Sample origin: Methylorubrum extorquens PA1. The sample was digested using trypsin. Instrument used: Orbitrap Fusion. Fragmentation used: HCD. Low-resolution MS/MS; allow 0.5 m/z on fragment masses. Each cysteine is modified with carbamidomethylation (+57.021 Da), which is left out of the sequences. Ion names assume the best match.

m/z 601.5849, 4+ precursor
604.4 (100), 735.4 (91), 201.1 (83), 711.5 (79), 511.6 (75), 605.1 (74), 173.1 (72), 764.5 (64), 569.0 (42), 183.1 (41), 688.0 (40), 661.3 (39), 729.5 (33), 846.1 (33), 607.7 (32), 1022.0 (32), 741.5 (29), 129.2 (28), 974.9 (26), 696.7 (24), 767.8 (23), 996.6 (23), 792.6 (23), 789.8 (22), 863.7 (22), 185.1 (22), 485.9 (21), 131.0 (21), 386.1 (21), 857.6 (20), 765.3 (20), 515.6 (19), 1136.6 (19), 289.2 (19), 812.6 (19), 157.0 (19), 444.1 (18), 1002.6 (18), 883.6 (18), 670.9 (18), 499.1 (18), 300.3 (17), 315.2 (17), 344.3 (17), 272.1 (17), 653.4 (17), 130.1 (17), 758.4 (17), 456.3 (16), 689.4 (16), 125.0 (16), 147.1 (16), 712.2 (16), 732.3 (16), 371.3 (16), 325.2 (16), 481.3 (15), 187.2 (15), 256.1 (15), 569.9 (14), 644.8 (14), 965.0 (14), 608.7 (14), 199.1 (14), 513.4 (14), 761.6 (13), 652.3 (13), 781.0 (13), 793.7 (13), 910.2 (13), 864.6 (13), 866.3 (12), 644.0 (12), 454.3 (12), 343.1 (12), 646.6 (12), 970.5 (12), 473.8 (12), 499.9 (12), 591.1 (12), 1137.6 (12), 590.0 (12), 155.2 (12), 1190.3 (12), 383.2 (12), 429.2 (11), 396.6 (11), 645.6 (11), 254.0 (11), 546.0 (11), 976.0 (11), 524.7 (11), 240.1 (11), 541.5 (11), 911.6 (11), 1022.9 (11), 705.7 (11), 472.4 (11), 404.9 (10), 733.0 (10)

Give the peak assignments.
129.2 y1-H2O, 147.1 y1, 173.1 a2, 201.1 b2, 289.2 y3, 456.3 b5, 511.6 y10(2+), 569.0 y11(2+), 604.4 y12(2+), 661.3 y13(2+), 688.0 y20(3+), 696.7 y14(2+), 711.5 b15-H2O(2+) or y21(3+), 732.3 y15(2+), 735.4 y22(3+), 764.5 y23(3+), 789.8 y16(2+), 792.6 y7, 793.7 y7 13C, 846.1 y17(2+), 863.7 y8, 864.6 y8 13C, 910.2 y18(2+), 974.9 y19(2+), 1022.0 y10, 1022.9 y10 13C, 1136.6 y11, 1137.6 y11 13C

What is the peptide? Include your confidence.
1. LSAAIEKIDAALADGTAFLKDAAK | high

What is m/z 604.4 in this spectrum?
The signal at m/z 604.4 is annotated y12(2+): the last 12 residues (ADGTAFLKDAAK), charge 2+.